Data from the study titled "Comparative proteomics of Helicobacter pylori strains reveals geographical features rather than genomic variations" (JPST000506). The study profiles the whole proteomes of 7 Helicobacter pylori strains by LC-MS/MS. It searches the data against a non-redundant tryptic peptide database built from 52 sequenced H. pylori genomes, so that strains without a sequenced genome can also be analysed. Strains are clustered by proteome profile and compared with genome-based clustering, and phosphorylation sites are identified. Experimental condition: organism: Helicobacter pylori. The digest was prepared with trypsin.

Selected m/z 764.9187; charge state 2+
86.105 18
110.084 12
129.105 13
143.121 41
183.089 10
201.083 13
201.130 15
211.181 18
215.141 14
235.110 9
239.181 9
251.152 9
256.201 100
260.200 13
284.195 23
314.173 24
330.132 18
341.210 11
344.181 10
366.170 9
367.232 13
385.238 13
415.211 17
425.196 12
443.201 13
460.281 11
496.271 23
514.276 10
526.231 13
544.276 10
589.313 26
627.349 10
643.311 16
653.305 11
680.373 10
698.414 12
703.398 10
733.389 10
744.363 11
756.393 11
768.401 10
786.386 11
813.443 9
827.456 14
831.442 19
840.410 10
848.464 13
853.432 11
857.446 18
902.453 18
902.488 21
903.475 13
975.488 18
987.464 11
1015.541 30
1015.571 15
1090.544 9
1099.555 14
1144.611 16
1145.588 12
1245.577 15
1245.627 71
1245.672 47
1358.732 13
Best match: [+57.0215]-LLTELAELEAEIK
Match probability: 45%
Close rivals: [+57.0215]-LLTELAEIEAEIK, 45%
Precursor neutral mass: 1527.823 Da
Fragment matches for the first candidate: 260.200 y2 | 460.281 y4 | 589.313 y5 | 831.442 y7 | 902.488 y8 | 1015.571 y9 | 1144.611 y10 | 1245.672 y11 | 1358.732 y12 | 284.195 b2 | 385.238 b3 | 698.414 b6 | 827.456 b7 | 813.443 y7-H2O | 367.232 b3-H2O | 496.271 b4-H2O | 256.201 a2 | 314.173 int ELA | 330.132 int EAE | 344.181 int LTE